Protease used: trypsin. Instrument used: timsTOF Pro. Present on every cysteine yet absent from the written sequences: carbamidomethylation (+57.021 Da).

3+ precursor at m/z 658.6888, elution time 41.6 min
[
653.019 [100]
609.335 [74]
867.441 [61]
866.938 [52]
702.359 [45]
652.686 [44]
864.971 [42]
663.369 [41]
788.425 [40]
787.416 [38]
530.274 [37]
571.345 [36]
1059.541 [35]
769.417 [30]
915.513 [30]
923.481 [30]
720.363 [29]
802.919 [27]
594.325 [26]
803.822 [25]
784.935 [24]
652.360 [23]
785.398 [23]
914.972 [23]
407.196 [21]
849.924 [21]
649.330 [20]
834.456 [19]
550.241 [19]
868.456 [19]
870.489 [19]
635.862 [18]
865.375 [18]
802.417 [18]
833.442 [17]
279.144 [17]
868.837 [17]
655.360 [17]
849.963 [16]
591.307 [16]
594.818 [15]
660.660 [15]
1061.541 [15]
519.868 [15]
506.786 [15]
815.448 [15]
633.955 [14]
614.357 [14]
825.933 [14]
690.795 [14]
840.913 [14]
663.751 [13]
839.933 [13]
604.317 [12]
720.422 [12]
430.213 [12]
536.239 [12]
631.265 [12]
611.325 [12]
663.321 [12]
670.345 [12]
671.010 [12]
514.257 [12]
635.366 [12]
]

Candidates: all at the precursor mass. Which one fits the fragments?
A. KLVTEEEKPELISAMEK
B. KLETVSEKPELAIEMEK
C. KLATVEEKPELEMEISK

Select B (KLETVSEKPELAIEMEK).

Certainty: 99%
Peaks accounted for: 407.20 is y3, 506.79 is b9^2, 530.27 is y9^2, 536.24 is y4, 571.35 is b5, 594.33 is y10^2, 649.33 is y5, 652.69 is precursor-18^3, 653.02 is precursor-17^3, 663.37 is b12^2, 702.36 is y12^2, 720.36 is y6, 769.42 is b7-18, 787.42 is b7, 802.42 is y14^2, 802.92 is y14^2 M+1, 833.44 is y7, 849.96 is b15^2, 866.94 is y15^2, 867.44 is y15^2 M+1, 914.97 is y16-17^2, 915.51 is b8, 923.48 is y16^2, 1059.54 is y9